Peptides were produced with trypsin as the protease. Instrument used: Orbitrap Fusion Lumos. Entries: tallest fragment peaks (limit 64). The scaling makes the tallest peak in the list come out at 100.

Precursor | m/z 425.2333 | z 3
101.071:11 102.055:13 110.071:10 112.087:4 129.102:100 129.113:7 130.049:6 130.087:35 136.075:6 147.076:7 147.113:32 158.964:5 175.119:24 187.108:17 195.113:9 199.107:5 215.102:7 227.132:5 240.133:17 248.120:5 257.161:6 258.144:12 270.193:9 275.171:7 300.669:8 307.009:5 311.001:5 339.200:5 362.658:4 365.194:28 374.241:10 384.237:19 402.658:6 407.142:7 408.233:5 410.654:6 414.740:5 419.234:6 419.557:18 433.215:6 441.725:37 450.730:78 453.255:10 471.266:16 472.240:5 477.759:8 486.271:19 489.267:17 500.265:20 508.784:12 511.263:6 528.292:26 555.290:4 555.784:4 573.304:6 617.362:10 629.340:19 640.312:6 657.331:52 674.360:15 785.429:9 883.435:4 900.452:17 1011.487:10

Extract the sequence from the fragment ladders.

With a charge of 3+, the precursor at m/z 425.2333 amounts to 1272.678 Da as a neutral molecule.

From a start of water plus a proton (19.018), the y ions read from the C-terminal end:
y1 147.113: +128.095 = K
y2 275.171: +128.058 = Q
y3 374.241: +99.070 = V
y4 489.267: +115.026 = D
y5 617.362: +128.095 = K
MH+ minus the last y ion: 656.32 = a gap (residues unknown)

b ladder, read from the N-terminal end, beginning with a proton (1.007):
b2 270.193: +269.186 = a gap that may be L/I + R (this step gives no order)
b3 384.237: +114.044 = N
b4 471.266: +87.029 = S
b5 528.292: +57.026 = G
b6 657.331: +129.039 = E
b7 785.429: +128.098 = K
b8 900.452: +115.023 = D
From: last b ion; to: whole peptide (MH+ - H2O); difference: 355.22 = a gap (residues unknown)

So far the sequence reads <269.186>NSGEKDVQK, with masses in place of the unread parts.

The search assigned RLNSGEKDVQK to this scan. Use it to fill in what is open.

269.186 Da is RL, whose residues add up to 269.185.
Whole peptide: calculated 1272.679 Da, measured 1272.678.

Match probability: 99%
Assigned peaks:
147.113 y1
275.171 y2
374.241 y3
489.267 y4
617.362 y5
270.193 b2
384.237 b3
471.266 b4
528.292 b5
657.331 b6
785.429 b7
900.452 b8
450.730 b8(2+)
500.265 b9(2+)
129.102 y1-18
130.087 y1-17
257.161 y2-18
258.144 y2-17
472.240 y4-17
300.669 y5-17(2+)
365.194 y6-17(2+)
453.255 b4-18
227.132 b4-18(2+)
511.263 b5-17
640.312 b6-17
883.435 b8-17
441.725 b8-18(2+)
555.290 b10-18(2+)
555.784 b10-17(2+)
129.113 a1
629.340 a6
419.234 p-18(3+)
419.557 p-17(3+)
187.108 int DV-28
215.102 int DV
101.071 imm(Q)
102.055 imm(E)
112.087 imm(R-17)